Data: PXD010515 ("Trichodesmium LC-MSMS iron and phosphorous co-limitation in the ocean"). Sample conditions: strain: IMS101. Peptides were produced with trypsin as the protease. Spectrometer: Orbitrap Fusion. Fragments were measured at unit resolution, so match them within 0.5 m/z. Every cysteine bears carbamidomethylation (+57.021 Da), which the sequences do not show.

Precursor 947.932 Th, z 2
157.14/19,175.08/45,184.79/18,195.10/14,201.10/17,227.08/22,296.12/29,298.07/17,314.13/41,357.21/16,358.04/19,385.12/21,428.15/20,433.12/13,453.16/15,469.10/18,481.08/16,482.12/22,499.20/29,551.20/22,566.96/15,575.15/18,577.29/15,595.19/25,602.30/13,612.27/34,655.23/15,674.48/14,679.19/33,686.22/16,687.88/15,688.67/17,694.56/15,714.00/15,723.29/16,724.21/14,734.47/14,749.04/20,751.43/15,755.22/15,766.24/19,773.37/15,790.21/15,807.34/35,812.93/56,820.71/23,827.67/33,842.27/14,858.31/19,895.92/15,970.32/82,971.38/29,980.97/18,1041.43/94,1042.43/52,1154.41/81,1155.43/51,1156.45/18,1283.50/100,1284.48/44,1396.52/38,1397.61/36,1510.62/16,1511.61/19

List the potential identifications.
SPEANLELAYQQTCDR, almost certain, 99%

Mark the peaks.
175.08 y1 +R; 551.20 y4 +TCD; 679.19 y5 +Q; 807.34 y6 +Q; 970.32 y7 +Y; 1041.43 y8 +A; 1154.41 y9 +L; 1283.50 y10 +E; 1396.52 y11 +L; 1510.62 y12 +N; 314.13 b3 +SPE; 385.12 b4 +A; 499.20 b5 +N; 612.27 b6 +L; 433.12 y3-NH3; 790.21 y6-NH3; 296.12 b3-H2O; 481.08 b5-H2O; 482.12 b5-NH3; 595.19 b6-NH3; 723.29 b7-H2O; 357.21 a4; 157.14 a2 or y1-H2O; 971.38 y7+i; 1042.43 y8+i; 1155.43 y9+i; 1284.48 y10+i; 1397.61 y11+i

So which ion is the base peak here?
At m/z 1283.50: y10, corresponding to the last 10 residues (ELAYQQTCDR), charge 1+.

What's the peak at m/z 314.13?
m/z 314.13 is b3: the first 3 residues (SPE), charge 1+.